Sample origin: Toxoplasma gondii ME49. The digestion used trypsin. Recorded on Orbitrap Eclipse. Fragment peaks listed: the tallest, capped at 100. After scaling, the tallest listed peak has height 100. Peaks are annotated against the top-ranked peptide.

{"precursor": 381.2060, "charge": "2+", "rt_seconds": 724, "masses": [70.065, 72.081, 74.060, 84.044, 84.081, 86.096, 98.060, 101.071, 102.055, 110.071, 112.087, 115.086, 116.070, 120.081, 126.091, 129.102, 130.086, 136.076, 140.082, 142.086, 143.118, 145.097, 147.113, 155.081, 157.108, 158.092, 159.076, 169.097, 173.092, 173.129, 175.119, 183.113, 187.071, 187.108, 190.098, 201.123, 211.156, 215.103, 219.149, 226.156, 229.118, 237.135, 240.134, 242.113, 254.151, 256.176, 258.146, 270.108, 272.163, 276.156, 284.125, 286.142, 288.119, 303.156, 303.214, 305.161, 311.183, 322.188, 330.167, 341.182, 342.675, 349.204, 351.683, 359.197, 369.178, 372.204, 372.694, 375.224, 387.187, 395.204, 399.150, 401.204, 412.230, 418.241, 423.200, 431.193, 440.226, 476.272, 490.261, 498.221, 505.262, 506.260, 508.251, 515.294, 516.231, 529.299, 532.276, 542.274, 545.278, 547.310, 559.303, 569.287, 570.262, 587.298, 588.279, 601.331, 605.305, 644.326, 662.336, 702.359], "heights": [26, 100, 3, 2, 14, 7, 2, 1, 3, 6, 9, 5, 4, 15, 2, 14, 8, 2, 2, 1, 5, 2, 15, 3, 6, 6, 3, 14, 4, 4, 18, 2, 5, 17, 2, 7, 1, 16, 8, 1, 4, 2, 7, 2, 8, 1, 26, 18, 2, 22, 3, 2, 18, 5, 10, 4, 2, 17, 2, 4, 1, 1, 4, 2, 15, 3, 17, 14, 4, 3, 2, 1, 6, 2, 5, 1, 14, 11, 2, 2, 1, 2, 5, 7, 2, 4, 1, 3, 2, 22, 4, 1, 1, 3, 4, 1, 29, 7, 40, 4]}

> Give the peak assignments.
147.113 = y1 +K | 276.156 = y2 +E | 375.224 = y3 +V | 476.272 = y4 +T | 547.310 = y5 +A | 662.336 = y6 +D | 215.103 = b2 +VD | 286.142 = b3 +A | 387.187 = b4 +T | 129.102 = y1-H2O | 130.086 = y1-NH3 | 529.299 = y5-H2O | 644.326 = y6-H2O | 369.178 = b4-H2O | 187.108 = a2 | 258.146 = a3 | 372.204 = p-H2O++ | 372.694 = p-NH3++ | 145.097 = int AT-CO | 155.081 = int AT-H2O | 159.076 = int DA-CO | 173.092 = int AT | 173.129 = int TV-CO | 183.113 = int TV-H2O | 187.071 = int DA | 201.123 = int TV | 229.118 = int VE | 254.151 = int ATV-H2O | 270.108 = int DAT-H2O | 272.163 = int ATV | 288.119 = int DAT | 330.167 = int TVE | 401.204 = int ATVE | 72.081 = imm V | 74.060 = imm T | 84.044 = imm E-H2O | 84.081 = imm K-NH3 | 102.055 = imm E

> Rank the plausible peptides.
VDATVEK, 0.99

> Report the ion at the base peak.
mz=72.081; ion=imm V; description=the immonium ion of valine